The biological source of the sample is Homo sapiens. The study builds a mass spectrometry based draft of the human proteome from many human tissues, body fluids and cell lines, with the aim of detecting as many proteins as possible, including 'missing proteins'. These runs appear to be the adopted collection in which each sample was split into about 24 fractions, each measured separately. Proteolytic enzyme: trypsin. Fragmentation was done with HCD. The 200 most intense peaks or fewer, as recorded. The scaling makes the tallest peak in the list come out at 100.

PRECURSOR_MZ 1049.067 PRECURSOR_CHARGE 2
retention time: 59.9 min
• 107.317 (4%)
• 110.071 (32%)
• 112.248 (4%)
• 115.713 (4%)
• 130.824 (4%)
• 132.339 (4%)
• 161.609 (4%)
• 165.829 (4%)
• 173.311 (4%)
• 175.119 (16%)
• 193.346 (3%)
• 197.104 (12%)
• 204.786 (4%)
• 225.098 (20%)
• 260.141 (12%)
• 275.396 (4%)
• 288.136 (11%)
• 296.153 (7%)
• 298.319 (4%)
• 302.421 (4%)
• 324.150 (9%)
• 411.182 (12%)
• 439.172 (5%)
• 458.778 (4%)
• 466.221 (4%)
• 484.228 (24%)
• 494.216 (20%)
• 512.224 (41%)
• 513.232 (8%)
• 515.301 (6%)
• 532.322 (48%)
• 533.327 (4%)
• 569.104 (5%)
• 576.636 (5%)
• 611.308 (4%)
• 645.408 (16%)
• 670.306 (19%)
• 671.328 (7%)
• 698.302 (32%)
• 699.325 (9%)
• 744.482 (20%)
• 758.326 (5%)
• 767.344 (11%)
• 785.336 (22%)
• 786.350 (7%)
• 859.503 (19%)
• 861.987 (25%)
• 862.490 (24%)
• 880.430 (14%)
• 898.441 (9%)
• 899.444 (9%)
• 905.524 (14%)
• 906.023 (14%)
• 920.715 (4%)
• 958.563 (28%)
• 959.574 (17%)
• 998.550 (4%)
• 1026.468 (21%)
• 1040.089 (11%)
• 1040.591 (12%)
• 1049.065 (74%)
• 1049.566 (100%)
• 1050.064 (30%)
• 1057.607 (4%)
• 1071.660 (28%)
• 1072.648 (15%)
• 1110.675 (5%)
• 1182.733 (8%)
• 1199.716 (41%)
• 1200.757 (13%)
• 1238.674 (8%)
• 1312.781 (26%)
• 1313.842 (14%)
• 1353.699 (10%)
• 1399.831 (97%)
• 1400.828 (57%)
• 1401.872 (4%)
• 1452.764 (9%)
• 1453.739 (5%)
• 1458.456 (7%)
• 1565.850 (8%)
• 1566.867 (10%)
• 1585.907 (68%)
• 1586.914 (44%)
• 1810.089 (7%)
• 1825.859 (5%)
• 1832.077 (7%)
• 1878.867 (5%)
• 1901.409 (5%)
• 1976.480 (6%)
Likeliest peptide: TWSHWSIQIVDVIPFLR (confident, 99%)
PTMs: none | Share of listed intensity explained: 74% | Backbone bonds with an ion: 14 of 16 | Protein: Steroid 21-hydroxylase (CYP21A2, P08686) | Location: 201-217 | Protein's organism: Homo sapiens | Residues the ladder does not order: P14-L16
Fragment assignments:
  175.119 y1
  532.322 y4
  645.408 y5
  744.482 y6
  859.503 y7
  958.563 y8
  1071.660 y9
  1199.716 y10
  1312.781 y11
  1399.831 y12
  1585.907 y13
  861.987 y14++
  998.550 y16++
  288.136 b2
  512.224 b4
  698.302 b5
  785.336 b6
  1026.468 b8
  515.301 y4-NH3
  494.216 b4-H2O
  611.308 b10-NH3++
  260.141 a2
  484.228 a4
  670.306 a5
  1049.065 parent++
  197.104 internal SH-CO
  225.098 internal SH
  110.071 imm. H
  513.232 b4 iso1
  533.327 y4 iso1
  862.490 y14++ iso1
  959.574 y8 iso1
  1049.566 parent++ iso1
  1050.064 parent++ iso2
  1400.828 y12 iso1
  1586.914 y13 iso1